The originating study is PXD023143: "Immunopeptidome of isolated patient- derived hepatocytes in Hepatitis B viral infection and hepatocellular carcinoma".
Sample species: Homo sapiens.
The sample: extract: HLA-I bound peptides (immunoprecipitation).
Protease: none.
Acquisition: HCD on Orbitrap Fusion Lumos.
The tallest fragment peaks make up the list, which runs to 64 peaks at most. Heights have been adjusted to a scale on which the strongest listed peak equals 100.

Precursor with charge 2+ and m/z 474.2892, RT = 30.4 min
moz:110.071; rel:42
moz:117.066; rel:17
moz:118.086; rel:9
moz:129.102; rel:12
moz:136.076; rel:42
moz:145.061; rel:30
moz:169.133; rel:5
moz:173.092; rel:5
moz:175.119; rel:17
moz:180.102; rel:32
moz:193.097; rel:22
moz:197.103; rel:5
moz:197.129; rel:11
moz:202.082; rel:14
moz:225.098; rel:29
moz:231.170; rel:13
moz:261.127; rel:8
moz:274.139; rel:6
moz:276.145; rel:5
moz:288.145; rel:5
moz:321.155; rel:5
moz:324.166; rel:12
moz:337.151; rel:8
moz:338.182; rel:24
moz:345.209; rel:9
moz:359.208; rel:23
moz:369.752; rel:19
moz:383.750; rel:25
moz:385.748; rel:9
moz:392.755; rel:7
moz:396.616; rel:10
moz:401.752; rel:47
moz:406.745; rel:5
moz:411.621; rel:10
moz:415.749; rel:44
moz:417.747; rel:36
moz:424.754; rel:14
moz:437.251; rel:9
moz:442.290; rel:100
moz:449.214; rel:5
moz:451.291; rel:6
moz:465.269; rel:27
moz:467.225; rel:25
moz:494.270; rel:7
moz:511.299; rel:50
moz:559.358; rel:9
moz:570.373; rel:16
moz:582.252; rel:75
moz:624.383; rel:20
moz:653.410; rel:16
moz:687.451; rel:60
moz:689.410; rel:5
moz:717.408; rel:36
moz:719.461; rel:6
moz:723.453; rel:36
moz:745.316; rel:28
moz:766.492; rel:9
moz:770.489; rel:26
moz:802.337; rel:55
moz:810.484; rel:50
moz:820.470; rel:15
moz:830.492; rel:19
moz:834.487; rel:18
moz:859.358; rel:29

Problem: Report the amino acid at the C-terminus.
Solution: Valine (V).

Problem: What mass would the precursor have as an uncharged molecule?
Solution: First m/z − 1.00728, then × 2: 946.564 Da.

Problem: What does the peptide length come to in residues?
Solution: Residues: 8.

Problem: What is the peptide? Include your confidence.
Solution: IM(+15.99)KRTALV
Probability correct: 99%

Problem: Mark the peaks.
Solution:
442.29	precursor-64(2+)
687.45	y(6)
415.75	b(7)(2+)
717.41	b(6)
417.75	y(7)(2+)
770.49	y(7)-64
359.21	b(6)(2+)
830.49	b(7)
834.49	y(7)
653.41	b(6)-64
231.17	y(2)
197.13	b(2)-64
385.75	y(7)-64(2+)
766.49	b(7)-64
559.36	y(5)
118.09	y(1)
261.13	b(2)
689.41	a(6)
406.75	b(7)-18(2+)
Looks chimeric with: HSVIPPAAR/2 at m/z 474.28, with y(1) 175.12, b(2) 225.10, b(3) 324.17, b(4) 437.25, y(5) 511.30, y(6) 624.38, y(7) 723.45, y(8) 810.48